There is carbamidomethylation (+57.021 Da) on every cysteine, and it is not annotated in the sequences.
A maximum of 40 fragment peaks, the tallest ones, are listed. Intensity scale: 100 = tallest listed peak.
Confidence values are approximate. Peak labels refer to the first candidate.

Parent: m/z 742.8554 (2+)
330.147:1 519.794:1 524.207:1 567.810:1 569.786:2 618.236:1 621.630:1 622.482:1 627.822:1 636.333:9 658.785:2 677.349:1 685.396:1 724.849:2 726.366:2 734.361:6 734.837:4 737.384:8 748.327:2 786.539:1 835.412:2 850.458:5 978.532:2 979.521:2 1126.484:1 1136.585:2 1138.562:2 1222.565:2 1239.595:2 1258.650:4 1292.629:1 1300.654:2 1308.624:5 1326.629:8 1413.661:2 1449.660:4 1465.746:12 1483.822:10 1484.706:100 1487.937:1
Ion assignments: 636.33 [y5]; 737.38 [y6 +T]; 850.46 [y7 +L]; 978.53 [y8 +Q]; 1138.56 [y9 +C]; 569.79 [y9++]; 1239.60 [y10 +T]; 1326.63 [y11 +S]; 1413.66 [y12 +S]; 748.33 [b7]; 1222.57 [y10-NH3]; 1308.62 [y11-H2O]; 1484.71 [precursor]
Potential peptides:
* ASSTCQLTFENVK 99%
Mods: only the fixed ones; Calculated monoisotopic mass: 1483.6977 Da; Mass error: -1.0 ppm; Backbone bonds with an ion: 8 of 12; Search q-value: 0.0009; Organism: Mus musculus; Order not fixed by the main ion series: F9-K13

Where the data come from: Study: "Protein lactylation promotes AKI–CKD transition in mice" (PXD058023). The sample material stems from Mus musculus. The sample: material: kidney. Proteolysis was carried out with trypsin. Note that the instrument was timsTOF Pro. Peaks come from MaxQuant's processed lists, in which most multiply charged fragments are given as 1+.